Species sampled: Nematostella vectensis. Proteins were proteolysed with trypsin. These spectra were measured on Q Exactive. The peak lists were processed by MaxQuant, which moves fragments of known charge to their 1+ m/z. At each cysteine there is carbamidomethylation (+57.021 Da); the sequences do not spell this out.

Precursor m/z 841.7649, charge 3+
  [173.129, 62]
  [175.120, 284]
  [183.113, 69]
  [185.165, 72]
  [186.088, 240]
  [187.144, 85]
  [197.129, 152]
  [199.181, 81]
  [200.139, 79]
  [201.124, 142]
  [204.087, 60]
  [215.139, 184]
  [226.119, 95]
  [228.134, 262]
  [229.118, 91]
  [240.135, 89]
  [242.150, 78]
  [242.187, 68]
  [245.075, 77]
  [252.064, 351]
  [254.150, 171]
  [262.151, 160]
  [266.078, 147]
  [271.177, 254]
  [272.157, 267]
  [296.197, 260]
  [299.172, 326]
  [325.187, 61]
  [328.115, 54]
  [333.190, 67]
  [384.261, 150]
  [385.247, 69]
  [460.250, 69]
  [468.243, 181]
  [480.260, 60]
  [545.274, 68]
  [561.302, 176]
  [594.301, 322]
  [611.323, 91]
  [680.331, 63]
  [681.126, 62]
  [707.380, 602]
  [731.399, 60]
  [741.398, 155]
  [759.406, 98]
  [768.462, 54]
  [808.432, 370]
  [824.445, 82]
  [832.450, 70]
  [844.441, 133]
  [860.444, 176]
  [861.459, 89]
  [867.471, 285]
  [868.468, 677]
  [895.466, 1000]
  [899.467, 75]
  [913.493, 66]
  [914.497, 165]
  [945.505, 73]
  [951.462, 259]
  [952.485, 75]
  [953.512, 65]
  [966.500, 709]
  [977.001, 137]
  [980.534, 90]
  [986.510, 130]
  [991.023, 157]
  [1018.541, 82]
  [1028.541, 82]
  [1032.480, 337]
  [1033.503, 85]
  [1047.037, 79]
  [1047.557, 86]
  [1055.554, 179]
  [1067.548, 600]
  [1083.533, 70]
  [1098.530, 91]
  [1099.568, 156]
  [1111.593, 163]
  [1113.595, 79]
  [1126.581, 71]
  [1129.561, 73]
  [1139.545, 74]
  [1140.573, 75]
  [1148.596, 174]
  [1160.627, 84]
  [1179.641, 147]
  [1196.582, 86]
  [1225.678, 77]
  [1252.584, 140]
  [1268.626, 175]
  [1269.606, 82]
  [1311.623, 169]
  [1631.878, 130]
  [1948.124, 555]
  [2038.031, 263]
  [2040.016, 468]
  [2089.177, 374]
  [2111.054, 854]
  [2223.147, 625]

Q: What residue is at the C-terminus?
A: Arginine (R)

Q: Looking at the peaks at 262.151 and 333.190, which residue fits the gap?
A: A residue mass of 71.037, that of alanine (A), matches the observed gap of 71.039.

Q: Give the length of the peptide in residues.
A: Residue count: 24.

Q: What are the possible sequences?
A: TGIICTITPAAIDETASTLNFASR
Confidence: secure
Not ruled out: none found

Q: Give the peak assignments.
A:
175.120 → y1+
262.151 → y2+
333.190 → y3+
480.260 → y4+
594.301 → y5+
707.380 → y6+
808.432 → y7+
895.466 → y8+
966.500 → y9+
1067.548 → y10+
1196.582 → y11+
1311.623 → y12+
1126.581 → y21++
272.157 → b3+
385.247 → b4+
545.274 → b5+
759.406 → b7+
860.444 → b8+
1028.541 → b10+
1099.568 → b11+
254.150 → b3-H2O+
741.398 → b7-H2O+
240.135 → int PAA
468.243 → int PAAID

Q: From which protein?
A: Centromere-associated protein E (NEMVEDRAFT_v1g194682, A7SY31), residues 291 to 314.